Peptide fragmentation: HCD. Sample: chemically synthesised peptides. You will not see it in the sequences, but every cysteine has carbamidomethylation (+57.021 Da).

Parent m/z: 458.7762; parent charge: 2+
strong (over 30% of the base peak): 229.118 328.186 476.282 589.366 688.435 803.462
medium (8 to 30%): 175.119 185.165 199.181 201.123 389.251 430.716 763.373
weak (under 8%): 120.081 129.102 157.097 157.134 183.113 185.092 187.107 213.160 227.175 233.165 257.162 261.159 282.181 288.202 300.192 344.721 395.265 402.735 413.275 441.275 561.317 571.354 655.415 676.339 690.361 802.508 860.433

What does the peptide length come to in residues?
Residues: 8.

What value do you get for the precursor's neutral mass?
Multiplying (m/z − 1.00728) by 2 gives a neutral mass of 915.538 Da.

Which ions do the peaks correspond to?
175.12 -> y_1 +R, 288.20 -> y_2 +L, 389.25 -> y_3 +T, 476.28 -> y_4 +S, 589.37 -> y_5 +I, 688.44 -> y_6 +V, 344.72 -> y_6 2+, 803.46 -> y_7 +D, 229.12 -> b_2 +LD, 328.19 -> b_3 +V, 441.28 -> b_4 +I, 571.35 -> y_5-H2O, 201.12 -> a_2, 300.19 -> a_3, 413.28 -> a_4, 185.17 -> int VI-CO, 213.16 -> int VI

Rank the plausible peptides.
1) LDVISTLR, 0.99

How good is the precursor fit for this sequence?
Calculated m/z: 458.7767; error: -1.2 ppm.

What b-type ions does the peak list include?
b2, b3 and b4.

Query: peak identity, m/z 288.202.
Peak m/z 288.202 -> y_2: the last 2 residues (LR), charge 1+.